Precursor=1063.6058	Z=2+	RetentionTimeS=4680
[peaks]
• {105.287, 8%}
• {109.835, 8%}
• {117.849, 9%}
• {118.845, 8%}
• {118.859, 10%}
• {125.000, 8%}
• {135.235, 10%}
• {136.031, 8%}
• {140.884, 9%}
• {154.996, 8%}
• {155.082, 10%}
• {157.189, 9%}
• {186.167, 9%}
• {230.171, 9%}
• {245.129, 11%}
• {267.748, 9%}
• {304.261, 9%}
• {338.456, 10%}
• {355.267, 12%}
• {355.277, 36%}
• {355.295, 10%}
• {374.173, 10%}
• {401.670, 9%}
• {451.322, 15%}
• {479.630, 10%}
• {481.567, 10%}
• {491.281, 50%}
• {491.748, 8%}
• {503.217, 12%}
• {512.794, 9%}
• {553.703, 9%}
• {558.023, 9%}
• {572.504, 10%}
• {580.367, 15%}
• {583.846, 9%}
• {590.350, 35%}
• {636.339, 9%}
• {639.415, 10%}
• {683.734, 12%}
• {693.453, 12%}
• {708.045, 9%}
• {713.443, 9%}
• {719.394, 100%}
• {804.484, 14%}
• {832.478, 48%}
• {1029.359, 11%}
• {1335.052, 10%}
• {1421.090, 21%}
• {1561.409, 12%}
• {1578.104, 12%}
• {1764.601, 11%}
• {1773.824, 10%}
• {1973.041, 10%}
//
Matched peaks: 451.322 [y1 +K[TMTpro]], 580.367 [y2 +E], 693.453 [y3 +L], 491.281 [b2 +[TMTpro]-AD], 590.350 [b3 +V], 719.394 [b4 +E], 832.478 [b5 +I], 804.484 [a5], 374.173 [int(PFE)], 503.217 [int(PFEE)]
Assignment: [TMTpro]-ADVEIPFEEVLEK[TMTpro]
How sure: almost certain
Mods: a TMTpro tag on the N-terminus and a TMTpro tag on K13
Elemental formula: C85[13C]14H158N16[15N]4O30
Explained intensity: 41%
Bonds covered: 7 of 12
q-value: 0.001
Organism: Mus musculus
Order not shown by the fragments: A1-D2, P6-V10

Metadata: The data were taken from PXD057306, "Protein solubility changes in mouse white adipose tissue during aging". Sample from Mus musculus. The sample: run type: fraction series; material: white adipose tissue; fraction: basic pH reverse phase fraction 26. Cleaved with trypsin. Measured on Q Exactive HF (HCD).